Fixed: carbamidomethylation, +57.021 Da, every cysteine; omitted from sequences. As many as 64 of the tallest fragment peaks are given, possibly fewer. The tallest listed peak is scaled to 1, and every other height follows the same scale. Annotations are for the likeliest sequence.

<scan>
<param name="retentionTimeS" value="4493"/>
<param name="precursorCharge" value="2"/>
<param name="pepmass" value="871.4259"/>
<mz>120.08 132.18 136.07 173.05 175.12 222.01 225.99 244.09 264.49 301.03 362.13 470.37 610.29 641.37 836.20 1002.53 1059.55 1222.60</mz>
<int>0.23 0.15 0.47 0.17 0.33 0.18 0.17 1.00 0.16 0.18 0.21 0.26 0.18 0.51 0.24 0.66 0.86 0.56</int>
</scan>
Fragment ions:
  244.09 b3
  1059.55 y10
  1002.53 y9
  1222.60 y11
  641.37 y6
  136.07 imm(Y)
  175.12 y1
  173.05 b2
Best candidate: DGALYYGPYTPANALR
Conf.: 90%
Competing matches: -
Modifications: none
Chemical formula: C80H116N20O24
Monoisotopic mass: 1740.8471 Da
Intensity explained: 70%
Cleavages seen: 7 of 15
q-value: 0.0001
Source protein: UvrABC system protein C (uvrC, A0A0K2G7N2)
Protein positions: 124-139
Taxon: Nitrospira moscoviensis

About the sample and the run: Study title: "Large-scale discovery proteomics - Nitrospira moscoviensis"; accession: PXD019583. Sampled organism(s): Nitrospira moscoviensis. Experimental condition: run type: fraction series; strain: M-1; genome: NZ_CP011801.1; material: cells; medium: NOB mineral salts medium with nitrite; setting: membrane bioreactor, steady state; extract: soluble protein fraction, high pH reversed-phase fractionated; fraction: high pH fraction 4. The digesting enzyme was trypsin. Acquisition was done on Q Exactive.